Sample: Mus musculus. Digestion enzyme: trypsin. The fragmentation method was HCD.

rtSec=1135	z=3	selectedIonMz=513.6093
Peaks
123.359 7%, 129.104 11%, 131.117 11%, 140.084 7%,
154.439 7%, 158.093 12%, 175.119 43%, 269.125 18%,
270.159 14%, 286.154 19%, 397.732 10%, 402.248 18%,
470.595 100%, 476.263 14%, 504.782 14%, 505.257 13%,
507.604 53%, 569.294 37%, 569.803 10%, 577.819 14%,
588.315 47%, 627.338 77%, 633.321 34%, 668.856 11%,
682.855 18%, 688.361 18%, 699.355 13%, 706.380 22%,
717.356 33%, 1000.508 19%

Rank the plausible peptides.
1. ERPRPSVEGEQVR 0.99

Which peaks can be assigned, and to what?
* 158.093 = y1-NH3
* 175.119 = y1
* 269.125 = b2-NH3
* 270.159 = b4^2+
* 286.154 = b2
* 402.248 = y3
* 470.595 = y12^3+
* 476.263 = b8^2+
* 507.604 = precursor-H2O^3+
* 569.294 = b10^2+
* 569.803 = y10-H2O^2+
* 588.315 = y5
* 627.338 = y11^2+
* 633.321 = b11^2+
* 682.855 = b12^2+
* 699.355 = y6-H2O
* 706.380 = b6-NH3
* 717.356 = y6
* 1000.508 = y9